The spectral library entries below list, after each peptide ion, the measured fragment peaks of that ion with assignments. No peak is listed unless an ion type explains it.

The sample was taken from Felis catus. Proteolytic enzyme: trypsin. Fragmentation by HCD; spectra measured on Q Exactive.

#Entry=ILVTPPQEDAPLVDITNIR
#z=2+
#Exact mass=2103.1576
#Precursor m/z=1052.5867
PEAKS
171.1129;5 internal TP-CO
173.1279;2 internal VT-CO
175.1189;4 y1
185.1644;2 internal LV-CO
199.1073;3 internal TP
199.1805;11 a2
201.1231;8 internal VT
211.1438;2 internal PL
213.1595;2 internal LV
226.1186;2 internal PQ
227.1753;24 b2
296.1964;4 internal LVT-H2O
314.2073;3 internal LVT
323.1714;2 internal PPQ
326.2437;9 b3
355.1603;2 internal PQE
402.2462;2 y3
409.2811;2 b4-H2O
427.2908;6 b4
452.2163;3 internal PPQE
470.1891;2 internal PQED
503.2952;3 y4
567.2406;8 internal PPQED
616.3777;11 y5
638.2741;3 internal PPQEDA
731.4034;5 y6
782.4037;1 y14-NH3(2+)
790.9186;7 y14(2+)
839.4435;100 y15(2+)
889.9730;3 y16(2+)
1040.6097;16 y9
1111.6498;11 y10
1226.6761;5 y11
1355.7198;3 y12
1356.7223;3 y12+i
1580.8256;7 y14
1677.8810;11 y15
P(correct): 0.99

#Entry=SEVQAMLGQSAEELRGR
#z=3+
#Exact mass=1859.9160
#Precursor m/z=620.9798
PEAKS
101.0713;5 immonium Q
172.1091;2 internal QA-CO
175.0898;3 internal AM-CO
175.1190;3 y1
189.0870;41 a2
199.0721;2 b2-H2O
200.1026;4 internal QA
203.0851;1 internal AM
217.0818;81 b2
217.1373;3 internal ML-CO
228.1341;20 internal VQ
232.1404;4 y2
245.1313;1 internal ML
251.1664;1 y4(2+)
298.1390;3 b3-H2O
299.1718;6 internal VQA
316.1495;10 b3
331.1433;1 internal QAM
426.1994;1 b4-H2O
459.2452;4 y8(2+)
484.3001;2 y4-NH3
497.2339;2 b5-H2O
498.2225;1 b5-NH3
501.3257;4 y4
514.2633;1 y9-H2O(2+)
514.7663;1 y9-H2O(2+)+i
515.2466;3 b5
523.2712;3 y9(2+)
551.7837;37 y10(2+)
599.8094;1 y11-NH3(2+)
608.3254;35 y11(2+)
630.3683;3 y5
673.8456;57 y12(2+)
700.8521;2 y13-NH3(2+)
709.3640;100 y13(2+)
742.3815;1 y6-NH3
764.3860;7 y14-H2O(2+)
764.8820;28 y14-NH3(2+)
773.3936;62 y14(2+)
822.9273;33 y15(2+)
900.4492;5 y8-NH3
1085.5273;3 y10-NH3
1102.5530;1 y10
P(correct): 0.99

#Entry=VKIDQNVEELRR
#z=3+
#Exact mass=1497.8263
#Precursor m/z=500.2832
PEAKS
101.0715;2 immonium Q
112.0873;2 immonium R-NH3
175.1190;12 y1
211.1448;2 b2-NH3
222.6559;4 y3(2+)
228.1707;10 b2
229.1175;2 internal ID
244.0928;1 internal DQ
287.1763;3 y4(2+)
341.2545;3 b3
401.2332;1 y6(2+)
427.2792;1 y3-NH3
444.3019;2 y3
449.7410;1 y7-NH3(2+)
458.2534;2 y7(2+)
467.2599;23 y11(3+)
494.6066;1 p-NH3(3+)
513.2778;4 y8-H2O(2+)
513.7717;9 y8-NH3(2+)
522.2836;33 y8(2+)
556.3185;2 y4-NH3
571.2873;3 y9-NH3(2+)
573.3474;2 y4
579.7971;34 y9(2+)
627.8287;3 y10-NH3(2+)
636.3387;100 y10(2+)
685.3657;4 y5-NH3
691.8740;1 y11-NH3(2+)
692.3738;2 y11-NH3(2+)+i
700.3860;16 y11(2+)
784.4266;1 y6-NH3
898.4708;2 y7-NH3
P(correct): 0.99